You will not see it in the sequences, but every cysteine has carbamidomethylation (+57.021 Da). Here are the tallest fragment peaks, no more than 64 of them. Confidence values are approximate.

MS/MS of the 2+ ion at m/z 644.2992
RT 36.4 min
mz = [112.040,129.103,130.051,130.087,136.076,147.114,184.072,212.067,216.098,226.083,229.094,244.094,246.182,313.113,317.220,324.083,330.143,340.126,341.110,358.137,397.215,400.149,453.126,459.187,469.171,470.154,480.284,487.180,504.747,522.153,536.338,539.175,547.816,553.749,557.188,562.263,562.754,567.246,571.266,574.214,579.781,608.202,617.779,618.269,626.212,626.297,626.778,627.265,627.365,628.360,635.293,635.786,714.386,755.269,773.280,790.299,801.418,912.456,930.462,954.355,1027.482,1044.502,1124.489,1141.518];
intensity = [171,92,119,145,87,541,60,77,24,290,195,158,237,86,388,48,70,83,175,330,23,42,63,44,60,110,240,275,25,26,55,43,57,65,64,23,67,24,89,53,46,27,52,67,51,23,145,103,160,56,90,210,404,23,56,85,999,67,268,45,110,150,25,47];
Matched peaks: 147.114 = y1, 246.182 = y2, 317.220 = y3, 480.284 = y4, 714.386 = y6, 801.418 = y7, 930.462 = y8, 1044.502 = y9, 579.781 = y10 2+, 130.051 = b1, 244.094 = b2, 358.137 = b3, 487.180 = b4, 574.214 = b5, 129.103 = y1-H2O, 130.087 = y1-NH3, 912.456 = y8-H2O, 1027.482 = y9-NH3, 1141.518 = y10-NH3, 571.266 = y10-NH3 2+, 226.083 = b2-H2O, 340.126 = b3-H2O, 341.110 = b3-NH3, 469.171 = b4-H2O, 470.154 = b4-NH3, 557.188 = b5-NH3, 790.299 = b7-H2O, 954.355 = b8-NH3, 216.098 = a2, 330.143 = a3, 459.187 = a4, 635.293 = parent-H2O 2+, 635.786 = parent-NH3 2+, 229.094 = internal-NN, 136.076 = immonium Y
Ranking:
1) [Acetyl]-SNNESSFYAVK (0.99)
Modified residues: acetylation on the N-terminus; Theoretical neutral mass: 1286.5779 Da; Error: +4.6 ppm; Explained intensity: 79%; Bond coverage: 9 of 10; From protein: Pre-mRNA-processing factor 39 (PRPF39, Q86UA1); Residues: 487-497; Species: Homo sapiens; Observed mass: 1286.584 Da; Order taken from the database: S6-F7

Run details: Species sampled: Homo sapiens. The protein sample was treated with trypsin for digestion. For these spectra the fragmentation method was HCD.